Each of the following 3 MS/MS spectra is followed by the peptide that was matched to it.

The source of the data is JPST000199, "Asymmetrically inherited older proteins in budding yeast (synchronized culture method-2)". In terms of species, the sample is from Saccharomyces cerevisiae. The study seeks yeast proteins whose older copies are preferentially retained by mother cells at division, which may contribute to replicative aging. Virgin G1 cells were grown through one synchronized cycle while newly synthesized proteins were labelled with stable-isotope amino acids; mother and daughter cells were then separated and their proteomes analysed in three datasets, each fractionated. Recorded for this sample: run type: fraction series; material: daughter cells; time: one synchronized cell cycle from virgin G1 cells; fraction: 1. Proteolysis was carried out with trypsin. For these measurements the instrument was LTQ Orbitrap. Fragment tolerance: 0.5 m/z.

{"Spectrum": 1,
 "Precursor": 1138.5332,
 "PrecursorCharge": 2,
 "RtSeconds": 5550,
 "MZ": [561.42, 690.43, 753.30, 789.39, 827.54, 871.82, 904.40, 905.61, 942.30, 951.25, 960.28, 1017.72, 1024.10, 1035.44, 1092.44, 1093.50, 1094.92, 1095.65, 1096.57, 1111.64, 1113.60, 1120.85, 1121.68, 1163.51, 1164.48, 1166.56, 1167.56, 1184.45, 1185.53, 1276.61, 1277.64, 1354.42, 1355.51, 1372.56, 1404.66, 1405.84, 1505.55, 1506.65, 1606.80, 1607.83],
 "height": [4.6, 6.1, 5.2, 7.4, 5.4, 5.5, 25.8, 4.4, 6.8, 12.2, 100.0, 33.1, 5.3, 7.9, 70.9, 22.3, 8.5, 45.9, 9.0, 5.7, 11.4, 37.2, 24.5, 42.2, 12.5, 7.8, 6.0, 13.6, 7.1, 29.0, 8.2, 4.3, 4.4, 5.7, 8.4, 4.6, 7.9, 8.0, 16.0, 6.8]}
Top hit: EIDPSQTTQLAGMDVEDALDK, probability 0.99
Explained peaks:
561.42  y5
690.43  y6
789.39  y7
904.40  y8
960.28  y18++
1017.72  y19++
1035.44  y9
1092.44  y10
1093.50  y10 isotope
1113.60  b10
1163.51  y11
1164.48  y11 isotope
1166.56  b11-H2O
1184.45  b11
1185.53  b11 isotope
1276.61  y12
1277.64  y12 isotope
1355.51  b13-NH3
1372.56  b13
1404.66  y13
1405.84  y13 isotope
1505.55  y14
1506.65  y14 isotope
1606.80  y15
1607.83  y15 isotope

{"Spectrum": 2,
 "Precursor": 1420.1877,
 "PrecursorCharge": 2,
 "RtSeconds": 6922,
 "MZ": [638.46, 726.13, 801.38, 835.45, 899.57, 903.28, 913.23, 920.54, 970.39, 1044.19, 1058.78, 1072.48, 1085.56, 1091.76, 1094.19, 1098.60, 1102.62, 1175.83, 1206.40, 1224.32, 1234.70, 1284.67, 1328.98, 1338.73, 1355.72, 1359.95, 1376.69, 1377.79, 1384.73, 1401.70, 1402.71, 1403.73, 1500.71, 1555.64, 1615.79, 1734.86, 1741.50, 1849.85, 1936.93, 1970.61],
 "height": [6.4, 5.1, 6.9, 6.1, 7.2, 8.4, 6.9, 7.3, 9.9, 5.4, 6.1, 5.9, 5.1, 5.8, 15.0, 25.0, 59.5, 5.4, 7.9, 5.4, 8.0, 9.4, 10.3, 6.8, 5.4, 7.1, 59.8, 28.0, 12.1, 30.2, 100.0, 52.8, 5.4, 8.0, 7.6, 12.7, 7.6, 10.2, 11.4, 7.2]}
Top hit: FDMLEPGLSSFDTDSVGAANSLDPLLK, probability 0.90
Explained peaks:
899.57  y8
903.28  b8
970.39  y9
1098.60  y11
1102.62  y22++
1206.40  b11-H2O
1284.67  y13
1500.71  y15
1555.64  b14
1615.79  y16
1849.85  y18
1936.93  y19

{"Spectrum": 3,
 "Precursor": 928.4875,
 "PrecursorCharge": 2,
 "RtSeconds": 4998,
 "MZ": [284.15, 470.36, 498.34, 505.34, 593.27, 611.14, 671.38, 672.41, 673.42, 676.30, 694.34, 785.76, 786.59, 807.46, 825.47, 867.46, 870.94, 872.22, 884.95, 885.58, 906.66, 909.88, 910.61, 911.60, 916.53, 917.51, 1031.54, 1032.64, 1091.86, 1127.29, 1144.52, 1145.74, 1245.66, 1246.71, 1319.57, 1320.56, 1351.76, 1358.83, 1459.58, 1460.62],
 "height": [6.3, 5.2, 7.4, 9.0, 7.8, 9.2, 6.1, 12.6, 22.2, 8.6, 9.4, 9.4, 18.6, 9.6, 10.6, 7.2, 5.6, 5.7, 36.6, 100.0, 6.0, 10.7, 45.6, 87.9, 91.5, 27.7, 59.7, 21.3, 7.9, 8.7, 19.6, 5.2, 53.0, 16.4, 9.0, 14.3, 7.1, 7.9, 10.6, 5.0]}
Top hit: LPADTITLDPNSIGSVDK, probability 0.90
Explained peaks:
470.36  a5
498.34  b5
505.34  y5
593.27  b6-H2O
611.14  b6
694.34  b7-H2O
807.46  b8-H2O
825.47  b8
872.22  y17++
916.53  y9
917.51  y9 isotope
1031.54  y10
1032.64  y10 isotope
1144.52  y11
1245.66  y12
1246.71  y12 isotope
1351.76  b13
1358.83  y13
1459.58  y14
1460.62  y14 isotope